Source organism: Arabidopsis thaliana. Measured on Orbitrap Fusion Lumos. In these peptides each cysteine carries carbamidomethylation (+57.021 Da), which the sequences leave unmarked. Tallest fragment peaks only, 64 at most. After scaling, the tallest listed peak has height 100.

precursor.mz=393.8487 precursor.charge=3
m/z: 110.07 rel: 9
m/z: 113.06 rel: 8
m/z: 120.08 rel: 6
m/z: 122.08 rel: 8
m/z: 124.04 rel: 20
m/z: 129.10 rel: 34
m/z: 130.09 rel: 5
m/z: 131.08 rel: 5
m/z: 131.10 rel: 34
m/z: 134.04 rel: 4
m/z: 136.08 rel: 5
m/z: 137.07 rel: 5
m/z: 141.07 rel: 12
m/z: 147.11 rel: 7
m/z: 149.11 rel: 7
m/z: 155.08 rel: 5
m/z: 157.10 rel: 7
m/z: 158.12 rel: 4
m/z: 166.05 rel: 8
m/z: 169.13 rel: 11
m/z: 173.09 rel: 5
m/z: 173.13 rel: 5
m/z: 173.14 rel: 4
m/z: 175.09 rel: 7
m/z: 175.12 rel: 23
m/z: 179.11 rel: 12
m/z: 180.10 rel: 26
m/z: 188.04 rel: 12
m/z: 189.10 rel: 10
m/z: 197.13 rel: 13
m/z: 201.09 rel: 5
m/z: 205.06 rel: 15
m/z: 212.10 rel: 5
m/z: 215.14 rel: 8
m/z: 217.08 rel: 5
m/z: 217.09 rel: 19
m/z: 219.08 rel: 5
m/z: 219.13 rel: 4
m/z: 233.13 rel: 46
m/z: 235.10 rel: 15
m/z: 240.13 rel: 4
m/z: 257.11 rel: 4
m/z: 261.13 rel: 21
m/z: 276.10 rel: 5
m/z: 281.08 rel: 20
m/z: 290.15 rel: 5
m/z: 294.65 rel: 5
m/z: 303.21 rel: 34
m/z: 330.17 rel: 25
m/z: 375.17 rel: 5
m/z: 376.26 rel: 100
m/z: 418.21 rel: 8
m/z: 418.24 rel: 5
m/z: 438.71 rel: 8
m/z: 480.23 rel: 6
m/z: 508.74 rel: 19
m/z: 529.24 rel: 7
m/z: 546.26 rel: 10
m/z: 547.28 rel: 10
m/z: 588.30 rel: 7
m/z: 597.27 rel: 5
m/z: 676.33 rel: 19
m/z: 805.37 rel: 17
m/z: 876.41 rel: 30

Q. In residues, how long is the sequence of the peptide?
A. 10 residues in total.

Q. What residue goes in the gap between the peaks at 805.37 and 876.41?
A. Delta = 71.04; match: alanine (A) (residue mass 71.04).

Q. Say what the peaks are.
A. 175.12 [y1 +R] | 303.21 [y2 +K] | 418.24 [y3 +D] | 547.28 [y4 +E] | 676.33 [y5 +E] | 805.37 [y6 +E] | 876.41 [y7 +A] | 438.71 [y7²⁺] | 157.10 [b2 +VG] | 375.17 [b4 +M[Oxidation]A] | 240.13 [b3-CH4SO] | 129.10 [a2] | 276.10 [GM[Oxidation]A internal]

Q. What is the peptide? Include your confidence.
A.
#1 VGM[Oxidation]AEEEDKR | almost certain, 99%